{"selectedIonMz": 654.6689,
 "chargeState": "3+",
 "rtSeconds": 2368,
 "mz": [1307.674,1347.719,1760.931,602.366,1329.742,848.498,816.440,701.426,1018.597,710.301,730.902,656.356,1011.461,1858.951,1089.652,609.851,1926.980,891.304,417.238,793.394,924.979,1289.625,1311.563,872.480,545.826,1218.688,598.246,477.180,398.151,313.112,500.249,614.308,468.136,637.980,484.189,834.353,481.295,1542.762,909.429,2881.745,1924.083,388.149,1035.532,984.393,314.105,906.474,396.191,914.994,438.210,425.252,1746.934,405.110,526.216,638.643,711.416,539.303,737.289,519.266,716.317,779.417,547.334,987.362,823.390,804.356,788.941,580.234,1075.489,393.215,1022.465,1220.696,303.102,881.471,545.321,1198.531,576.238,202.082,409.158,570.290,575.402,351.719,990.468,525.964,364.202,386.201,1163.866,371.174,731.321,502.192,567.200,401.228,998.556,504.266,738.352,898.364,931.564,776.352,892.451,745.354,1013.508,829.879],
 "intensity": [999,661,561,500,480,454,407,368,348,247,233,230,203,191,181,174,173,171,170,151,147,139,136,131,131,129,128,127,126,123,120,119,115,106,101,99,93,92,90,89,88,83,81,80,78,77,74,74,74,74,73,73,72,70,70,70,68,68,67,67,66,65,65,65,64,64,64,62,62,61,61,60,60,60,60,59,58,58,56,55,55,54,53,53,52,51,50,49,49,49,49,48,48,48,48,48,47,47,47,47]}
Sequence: NSEGNLEEAGLFVK(cam)EIR (fairly high)
Modifications: carbamidomethylation on K14
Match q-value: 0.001
Taxon: Flavobacterium johnsoniae
Precursor neutral mass: 1960.985 Da
Order not shown by the fragments: N1-S2, E15-R17
Peak labels:
- y3, 417.24
- y4, 602.37
- y5, 701.43
- y6, 848.50
- y7 2+, 481.30
- y8, 1018.60
- y9, 1089.65
- y9 2+, 545.32
- y10, 1218.69
- y10 2+, 609.85
- y11, 1347.72
- y12 2+, 730.90
- y14 2+, 816.44
- y15, 1760.93
- b2, 202.08
- b4, 388.15
- b5, 502.19
- y11-H2O, 1329.74
- y13-NH3 2+, 779.42
- b3-H2O, 313.11
- b6-NH3, 598.25
- b10-NH3, 984.39

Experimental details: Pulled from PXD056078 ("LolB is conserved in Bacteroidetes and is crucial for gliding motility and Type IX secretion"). Derived from Flavobacterium johnsoniae. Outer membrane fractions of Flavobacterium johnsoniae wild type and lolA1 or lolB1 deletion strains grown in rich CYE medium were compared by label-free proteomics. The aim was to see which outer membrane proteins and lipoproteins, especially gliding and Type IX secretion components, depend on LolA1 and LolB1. The enzyme used for digestion was trypsin. Tandem mass spectra were obtained on timsTOF Pro.